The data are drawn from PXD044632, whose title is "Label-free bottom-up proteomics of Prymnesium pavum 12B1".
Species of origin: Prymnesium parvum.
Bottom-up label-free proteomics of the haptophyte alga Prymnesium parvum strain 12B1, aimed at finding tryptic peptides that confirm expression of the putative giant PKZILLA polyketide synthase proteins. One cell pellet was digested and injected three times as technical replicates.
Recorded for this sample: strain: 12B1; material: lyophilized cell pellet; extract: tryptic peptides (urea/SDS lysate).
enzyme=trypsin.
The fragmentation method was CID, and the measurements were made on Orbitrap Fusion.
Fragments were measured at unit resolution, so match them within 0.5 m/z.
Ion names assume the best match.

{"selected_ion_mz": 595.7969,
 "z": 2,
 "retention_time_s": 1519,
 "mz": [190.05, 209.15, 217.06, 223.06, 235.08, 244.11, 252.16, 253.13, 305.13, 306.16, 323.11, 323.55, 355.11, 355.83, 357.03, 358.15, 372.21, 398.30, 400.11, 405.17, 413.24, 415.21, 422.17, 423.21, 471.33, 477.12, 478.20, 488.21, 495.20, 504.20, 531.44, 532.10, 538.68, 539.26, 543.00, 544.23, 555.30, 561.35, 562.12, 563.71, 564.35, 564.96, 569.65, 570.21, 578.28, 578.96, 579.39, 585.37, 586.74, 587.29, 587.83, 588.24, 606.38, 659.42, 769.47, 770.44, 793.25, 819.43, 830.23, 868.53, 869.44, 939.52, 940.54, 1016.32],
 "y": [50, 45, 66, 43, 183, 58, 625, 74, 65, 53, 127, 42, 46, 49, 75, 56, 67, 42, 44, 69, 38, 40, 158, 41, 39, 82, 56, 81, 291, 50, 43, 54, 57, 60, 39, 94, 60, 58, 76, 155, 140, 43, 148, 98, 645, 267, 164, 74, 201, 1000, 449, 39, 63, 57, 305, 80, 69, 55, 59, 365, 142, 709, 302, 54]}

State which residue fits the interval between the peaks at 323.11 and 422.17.
Difference 99.06, in line with valine (V) (residue mass 99.07).

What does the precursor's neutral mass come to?
1189.579 Da, i.e. (m/z − 1.00728) × 2.

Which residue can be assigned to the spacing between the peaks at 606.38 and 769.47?
The residue mass of tyrosine (Y) is 163.06, which matches the gap of 163.09.

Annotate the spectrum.
y4 (372.21), y6 (606.38), y7 (769.47), y8 (868.53), y9 (939.52), b2 (252.16), b3 (323.11), b4 (422.17), b5 (585.37), b7 (819.43), b2-NH3 (235.08), b3-H2O (305.13), b4-NH3 (405.17), prec-H2O^2+ (587.29), b4 M+1 (423.21), y7 M+1 (770.44), y8 M+1 (869.44), y9 M+1 (940.54)

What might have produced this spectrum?
  NHAVYYAGPAK (99%)

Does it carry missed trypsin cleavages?
No, none.

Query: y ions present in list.
y4, y6, y7, y8 and y9.